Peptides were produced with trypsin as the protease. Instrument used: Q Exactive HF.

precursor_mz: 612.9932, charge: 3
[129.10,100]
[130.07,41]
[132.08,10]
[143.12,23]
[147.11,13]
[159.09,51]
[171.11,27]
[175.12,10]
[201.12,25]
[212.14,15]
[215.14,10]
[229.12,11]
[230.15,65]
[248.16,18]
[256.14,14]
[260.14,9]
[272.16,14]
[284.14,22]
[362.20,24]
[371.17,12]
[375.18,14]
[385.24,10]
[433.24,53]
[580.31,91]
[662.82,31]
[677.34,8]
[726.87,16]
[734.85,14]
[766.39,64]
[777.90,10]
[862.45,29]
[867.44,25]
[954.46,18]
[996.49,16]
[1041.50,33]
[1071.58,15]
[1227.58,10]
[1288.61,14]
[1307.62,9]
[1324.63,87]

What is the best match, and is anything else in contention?
LGITKPWSSTWFANTK [0.99]

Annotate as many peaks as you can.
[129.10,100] y1-18
[130.07,41] unassigned
[132.08,10] unassigned
[143.12,23] a2
[147.11,13] y1
[159.09,51] Imm-W
[171.11,27] b2
[175.12,10] unassigned
[201.12,25] unassigned
[212.14,15] unassigned
[215.14,10] internal IT
[229.12,11] unassigned
[230.15,65] y2-18
[248.16,18] y2
[256.14,14] internal PW-28
[260.14,9] unassigned
[272.16,14] internal GIT
[284.14,22] internal PW
[362.20,24] y3
[371.17,12] internal PWS
[375.18,14] y6-17^2+
[385.24,10] b4
[433.24,53] y4
[580.31,91] y5
[662.82,31] y11^2+
[677.34,8] unassigned
[726.87,16] y12^2+
[734.85,14] unassigned
[766.39,64] y6
[777.90,10] unassigned
[862.45,29] y15^2+
[867.44,25] y7
[954.46,18] y8
[996.49,16] unassigned
[1041.50,33] y9
[1071.58,15] b10
[1227.58,10] y10
[1288.61,14] unassigned
[1307.62,9] y11-17
[1324.63,87] y11